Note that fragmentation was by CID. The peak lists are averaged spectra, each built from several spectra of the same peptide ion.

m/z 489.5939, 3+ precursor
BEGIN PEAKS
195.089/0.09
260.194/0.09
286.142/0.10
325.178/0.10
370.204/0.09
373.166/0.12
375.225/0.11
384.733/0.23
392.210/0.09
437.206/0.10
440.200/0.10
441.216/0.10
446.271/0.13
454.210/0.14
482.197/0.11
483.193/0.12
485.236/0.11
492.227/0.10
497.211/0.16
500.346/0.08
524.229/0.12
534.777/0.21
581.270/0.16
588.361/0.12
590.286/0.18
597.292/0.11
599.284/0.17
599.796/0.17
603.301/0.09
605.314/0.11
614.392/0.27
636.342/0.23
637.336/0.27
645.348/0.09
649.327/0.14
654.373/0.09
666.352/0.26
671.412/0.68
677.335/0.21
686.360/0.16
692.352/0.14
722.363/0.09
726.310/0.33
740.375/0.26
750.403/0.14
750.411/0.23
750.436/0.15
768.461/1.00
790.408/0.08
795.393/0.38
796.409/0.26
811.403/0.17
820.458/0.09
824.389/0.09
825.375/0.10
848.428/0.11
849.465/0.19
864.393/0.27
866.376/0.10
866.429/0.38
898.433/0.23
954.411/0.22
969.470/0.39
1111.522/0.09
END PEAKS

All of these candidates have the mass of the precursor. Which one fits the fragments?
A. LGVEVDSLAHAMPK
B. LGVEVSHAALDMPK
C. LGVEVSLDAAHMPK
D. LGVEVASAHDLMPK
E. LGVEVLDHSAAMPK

D, i.e. LGVEVASAHDLMPK. Match counts for b and y ions: 5 for A, 7 for B, 5 for C, 9 for D and 5 for E.

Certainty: high, 99%
Peak assignments:
969.470 y9+
740.375 y6+
898.433 y8+
677.335 y13++
534.777 y10++
590.286 y11-H2O++
599.284 y11++
811.403 y7+
485.236 y9++
441.216 y8-NH3++
603.301 y5+
722.363 y6-H2O+